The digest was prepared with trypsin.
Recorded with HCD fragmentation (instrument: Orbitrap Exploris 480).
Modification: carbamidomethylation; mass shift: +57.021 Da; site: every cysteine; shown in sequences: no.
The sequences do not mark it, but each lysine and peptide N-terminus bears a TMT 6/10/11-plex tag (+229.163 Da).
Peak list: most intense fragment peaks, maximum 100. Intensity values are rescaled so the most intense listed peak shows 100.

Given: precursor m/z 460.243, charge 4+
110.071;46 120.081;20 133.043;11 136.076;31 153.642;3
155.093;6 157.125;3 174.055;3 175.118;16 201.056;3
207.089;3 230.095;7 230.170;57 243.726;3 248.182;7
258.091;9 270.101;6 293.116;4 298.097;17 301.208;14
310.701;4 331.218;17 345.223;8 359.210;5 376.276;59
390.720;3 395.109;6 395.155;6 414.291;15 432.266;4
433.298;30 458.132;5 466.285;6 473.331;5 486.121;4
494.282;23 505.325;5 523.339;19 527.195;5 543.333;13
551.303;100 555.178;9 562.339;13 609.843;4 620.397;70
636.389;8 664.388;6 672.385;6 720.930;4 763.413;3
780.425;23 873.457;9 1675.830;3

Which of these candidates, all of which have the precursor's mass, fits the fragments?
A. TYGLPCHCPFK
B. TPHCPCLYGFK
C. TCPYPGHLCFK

The answer is A. b and y ions with a match: 10 for A, 3 for B and 3 for C.

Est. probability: 0.99
Marked peaks: y1 (376.276), y2 (523.339), y3 (620.397), y3++ (310.701), y4 (780.425), y4++ (390.720), b1 (331.218), b2 (494.282), b3 (551.303), b4 (664.388), a2 (466.285), a4 (636.389), internal-PC-CO (230.095), internal-PC (258.091), internal-CH-CO (270.101), internal-CH (298.097), internal-PCHC (555.178), imm H (110.071), imm F (120.081), imm C(cam) (133.043), imm Y (136.076), intact tag (230.170)